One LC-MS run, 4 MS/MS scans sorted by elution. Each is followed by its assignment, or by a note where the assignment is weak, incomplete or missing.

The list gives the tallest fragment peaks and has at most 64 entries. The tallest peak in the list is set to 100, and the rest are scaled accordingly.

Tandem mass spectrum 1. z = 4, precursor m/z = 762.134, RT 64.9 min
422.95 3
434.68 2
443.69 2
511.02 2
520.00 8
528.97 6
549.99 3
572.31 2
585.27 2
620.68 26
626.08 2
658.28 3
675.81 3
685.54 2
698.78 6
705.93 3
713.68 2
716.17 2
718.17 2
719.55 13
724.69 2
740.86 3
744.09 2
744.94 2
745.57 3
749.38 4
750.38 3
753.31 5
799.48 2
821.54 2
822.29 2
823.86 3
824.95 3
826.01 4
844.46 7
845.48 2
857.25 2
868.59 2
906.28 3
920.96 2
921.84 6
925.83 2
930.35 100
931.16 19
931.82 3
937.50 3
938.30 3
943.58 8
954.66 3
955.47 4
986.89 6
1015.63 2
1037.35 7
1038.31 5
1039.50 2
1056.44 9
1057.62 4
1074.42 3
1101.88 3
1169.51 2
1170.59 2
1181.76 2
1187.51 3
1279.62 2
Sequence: SPSGNEINSSTIPDNHPVLNKPALESEAK
Estimated probability: 0.99
Alternative assignments: none
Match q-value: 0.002
Species: Saccharomyces cerevisiae
Measured neutral mass: 3044.507 Da
Ions assigned:
  620.68 y17+++
  799.48 b8+
  826.01 b16++
  844.46 y8+
  845.48 y8+ iso1
  930.35 y17++
  1056.44 b11-H2O+
  1057.62 b11-H2O+ iso1
  1074.42 b11+
  1169.51 b12-H2O+
  1187.51 b12+

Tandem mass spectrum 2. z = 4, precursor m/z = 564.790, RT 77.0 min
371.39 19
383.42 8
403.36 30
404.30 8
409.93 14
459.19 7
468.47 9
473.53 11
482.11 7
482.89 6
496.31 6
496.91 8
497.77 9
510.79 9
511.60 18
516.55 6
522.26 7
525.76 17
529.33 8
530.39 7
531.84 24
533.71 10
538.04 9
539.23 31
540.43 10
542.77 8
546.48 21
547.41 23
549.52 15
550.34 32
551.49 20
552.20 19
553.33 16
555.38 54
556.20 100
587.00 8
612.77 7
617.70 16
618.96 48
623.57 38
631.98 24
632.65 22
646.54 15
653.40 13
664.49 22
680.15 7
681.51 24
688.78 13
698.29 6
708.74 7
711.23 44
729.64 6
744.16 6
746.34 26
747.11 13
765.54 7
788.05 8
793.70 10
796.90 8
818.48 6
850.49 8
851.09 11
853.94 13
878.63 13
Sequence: unassigned
Measured neutral mass: 2255.131 Da

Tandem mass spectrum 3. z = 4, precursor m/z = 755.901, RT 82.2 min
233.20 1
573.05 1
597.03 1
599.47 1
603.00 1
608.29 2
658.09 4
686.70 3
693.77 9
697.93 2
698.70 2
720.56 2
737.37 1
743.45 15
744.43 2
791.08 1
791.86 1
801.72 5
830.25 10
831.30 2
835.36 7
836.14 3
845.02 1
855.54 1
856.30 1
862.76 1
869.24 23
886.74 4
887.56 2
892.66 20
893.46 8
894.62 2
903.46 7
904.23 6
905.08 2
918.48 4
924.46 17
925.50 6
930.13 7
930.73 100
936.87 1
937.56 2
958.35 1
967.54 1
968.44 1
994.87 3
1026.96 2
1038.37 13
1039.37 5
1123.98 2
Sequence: unknown
Measured neutral mass: 3019.575 Da

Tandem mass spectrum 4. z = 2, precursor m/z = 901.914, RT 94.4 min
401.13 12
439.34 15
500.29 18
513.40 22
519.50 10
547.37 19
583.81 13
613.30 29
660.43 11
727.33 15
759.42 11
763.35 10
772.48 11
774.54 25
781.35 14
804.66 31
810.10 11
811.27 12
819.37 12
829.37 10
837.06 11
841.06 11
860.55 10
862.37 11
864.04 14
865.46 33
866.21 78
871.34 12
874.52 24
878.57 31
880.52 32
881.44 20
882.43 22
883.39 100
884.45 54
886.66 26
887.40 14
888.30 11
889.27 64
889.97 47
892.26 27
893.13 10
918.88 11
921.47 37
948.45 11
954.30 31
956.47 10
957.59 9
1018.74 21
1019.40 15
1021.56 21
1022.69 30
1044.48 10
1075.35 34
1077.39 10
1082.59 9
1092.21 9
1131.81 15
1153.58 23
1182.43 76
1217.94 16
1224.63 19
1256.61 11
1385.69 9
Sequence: C[Carbamidomethyl]VTFAAMTFNIENER
Estimated probability: 0.90
Alternative assignments: none
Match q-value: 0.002
Species: Saccharomyces cerevisiae
Measured neutral mass: 1801.813 Da
Ions assigned:
  547.37 y4+
  660.43 y5+
  763.35 b7-H2O+
  772.48 y13++
  774.54 y6+
  781.35 b7+
  882.43 b8+
  921.47 y7+
  1153.58 y9+
  1224.63 y10+
  1256.61 b11+
  1385.69 b12+

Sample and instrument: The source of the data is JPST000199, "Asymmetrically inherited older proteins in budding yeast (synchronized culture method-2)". This one is from Saccharomyces cerevisiae. The sample: run type: fraction series; material: mother cells; time: one synchronized cell cycle from virgin G1 cells; fraction: 6. Enzymatic digestion was performed using trypsin. Analysis was carried out on LTQ Orbitrap. Low-resolution MS/MS; allow 0.5 m/z on fragment masses.